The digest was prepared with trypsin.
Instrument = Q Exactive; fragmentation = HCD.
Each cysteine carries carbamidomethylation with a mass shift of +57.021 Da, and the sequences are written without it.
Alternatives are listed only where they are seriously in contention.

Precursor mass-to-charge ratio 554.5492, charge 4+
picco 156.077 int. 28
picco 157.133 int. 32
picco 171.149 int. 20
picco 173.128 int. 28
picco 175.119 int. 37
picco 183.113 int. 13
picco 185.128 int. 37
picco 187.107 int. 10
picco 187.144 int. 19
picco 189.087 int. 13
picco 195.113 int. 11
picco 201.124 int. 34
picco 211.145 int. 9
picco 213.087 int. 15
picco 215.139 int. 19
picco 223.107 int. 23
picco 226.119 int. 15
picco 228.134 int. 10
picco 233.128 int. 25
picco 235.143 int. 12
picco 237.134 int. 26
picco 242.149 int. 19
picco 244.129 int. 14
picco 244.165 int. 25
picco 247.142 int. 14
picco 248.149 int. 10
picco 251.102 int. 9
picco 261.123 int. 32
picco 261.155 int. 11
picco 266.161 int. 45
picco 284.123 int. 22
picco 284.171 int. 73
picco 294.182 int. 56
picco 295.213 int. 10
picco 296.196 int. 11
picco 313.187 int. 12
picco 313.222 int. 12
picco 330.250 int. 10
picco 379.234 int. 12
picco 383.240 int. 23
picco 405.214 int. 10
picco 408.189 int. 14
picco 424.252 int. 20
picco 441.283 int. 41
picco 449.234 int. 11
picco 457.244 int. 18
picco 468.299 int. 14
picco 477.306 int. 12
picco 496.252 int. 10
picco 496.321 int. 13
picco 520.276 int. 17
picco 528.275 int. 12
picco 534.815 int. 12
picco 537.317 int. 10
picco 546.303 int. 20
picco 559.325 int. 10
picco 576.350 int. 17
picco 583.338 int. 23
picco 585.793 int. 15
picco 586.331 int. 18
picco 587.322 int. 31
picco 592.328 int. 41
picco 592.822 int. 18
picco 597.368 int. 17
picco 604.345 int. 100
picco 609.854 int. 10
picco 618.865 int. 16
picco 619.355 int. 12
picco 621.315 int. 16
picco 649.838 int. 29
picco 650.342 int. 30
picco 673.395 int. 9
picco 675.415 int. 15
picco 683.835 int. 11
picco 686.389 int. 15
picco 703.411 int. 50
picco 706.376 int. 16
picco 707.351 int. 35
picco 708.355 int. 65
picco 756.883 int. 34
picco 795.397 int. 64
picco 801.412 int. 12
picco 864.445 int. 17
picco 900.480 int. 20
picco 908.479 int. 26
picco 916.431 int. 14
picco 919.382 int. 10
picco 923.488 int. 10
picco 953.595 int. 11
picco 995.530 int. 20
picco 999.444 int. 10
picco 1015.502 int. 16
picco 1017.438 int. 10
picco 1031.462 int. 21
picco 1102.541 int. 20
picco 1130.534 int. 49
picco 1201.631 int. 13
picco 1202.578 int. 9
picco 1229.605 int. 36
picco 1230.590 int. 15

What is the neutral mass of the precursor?
The neutral mass is 2214.168 Da, from (m/z − 1.00728) × 4.

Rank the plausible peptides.
KALQYVVDN[Deamidated]DRDSLTIVHK - 98%

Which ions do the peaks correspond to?
183.113 b2-NH3 | 266.161 y2-H2O | 284.171 y2 | 295.213 b3-H2O | 296.196 b3-NH3 | 313.187 internal ALQ | 313.222 b3 | 383.240 y3 | 405.214 internal LQY | 424.252 b4-NH3 | 441.283 b4 | 496.321 y4 | 534.815 y9²⁺ | 576.350 a5 | 586.331 b5-H2O | 587.322 b5-NH3 | 592.328 y10²⁺ | 597.368 y5 | 604.345 b5 | 649.838 y11²⁺ | 650.342 y11²⁺ M+1 | 675.415 a6 | 686.389 b6-NH3 | 703.411 b6 | 707.351 y12²⁺ | 756.883 y13²⁺ | 900.480 b8-NH3 | 1015.502 b9-NH3 | 1130.534 b10-NH3

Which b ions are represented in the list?
b3, b4, b5 and b6.

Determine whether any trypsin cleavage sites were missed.
2, namely after K1 and R11.

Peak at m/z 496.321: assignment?
m/z: 496.321 | Ion: y4 | Description: the last 4 residues (IVHK), charge 1+

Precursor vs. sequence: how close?
The calculated value is m/z 554.5484, and the resulting error is +1.5 ppm.